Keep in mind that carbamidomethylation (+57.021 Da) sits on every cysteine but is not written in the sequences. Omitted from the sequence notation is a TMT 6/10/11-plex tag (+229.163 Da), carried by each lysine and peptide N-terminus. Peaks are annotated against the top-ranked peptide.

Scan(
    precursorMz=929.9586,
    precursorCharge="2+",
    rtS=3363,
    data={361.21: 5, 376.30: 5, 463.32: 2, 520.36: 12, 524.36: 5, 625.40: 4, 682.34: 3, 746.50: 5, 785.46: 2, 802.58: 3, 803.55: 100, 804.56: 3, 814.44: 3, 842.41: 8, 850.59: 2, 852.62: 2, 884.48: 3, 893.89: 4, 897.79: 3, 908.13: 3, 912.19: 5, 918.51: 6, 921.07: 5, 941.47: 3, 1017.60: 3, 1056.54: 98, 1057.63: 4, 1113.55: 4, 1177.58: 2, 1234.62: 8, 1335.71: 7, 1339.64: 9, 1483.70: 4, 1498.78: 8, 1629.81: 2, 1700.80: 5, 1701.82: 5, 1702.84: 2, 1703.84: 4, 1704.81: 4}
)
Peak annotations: 376.30 (y1 +K), 463.32 (y2 +S), 520.36 (y3 +G), 746.50 (y5 +PE), 803.55 (y6 +G), 918.51 (y7 +D), 1017.60 (y8 +V), 1177.58 (y9 +C), 1234.62 (y10 +G), 1335.71 (y11 +T), 1498.78 (y12 +Y), 361.21 (b1 +M), 524.36 (b2 +Y), 625.40 (b3 +T), 682.34 (b4 +G), 842.41 (b5 +C), 941.47 (b6 +V), 1056.54 (b7 +D), 1113.55 (b8 +G), 1339.64 (b10 +PE), 1483.70 (b12 +GS), 785.46 (y6-18), 814.44 (a5), 921.07 (parent-18^2+), 804.56 (y6 M+1), 1057.63 (b7 M+1)
Call: MYTGCVDGPEGSK
Estimated confidence: 0.99
Formula: C73[13C]8H129N17[15N]2O26S2
Precursor mass error: +1.1 ppm
Bonds covered: 11 of 12
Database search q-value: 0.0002
Organism: Homo sapiens

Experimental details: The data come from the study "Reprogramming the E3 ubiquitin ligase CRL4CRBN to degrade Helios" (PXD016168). This one is from Homo sapiens. Sample conditions: run type: fraction series; strain: Jurkat; material: cells; health: T-cell acute lymphoblastic leukemia cell line; time: 4 hours; tmt channels: vehicle (DMSO) x3, ALV1 1 µM, ALV2 1 µM; fraction: 23. Enzymatic digestion was performed using trypsin. For these measurements the instrument was Orbitrap Fusion Lumos and fragmentation was done by CID. Fragment m/z values are accurate only to about 0.5.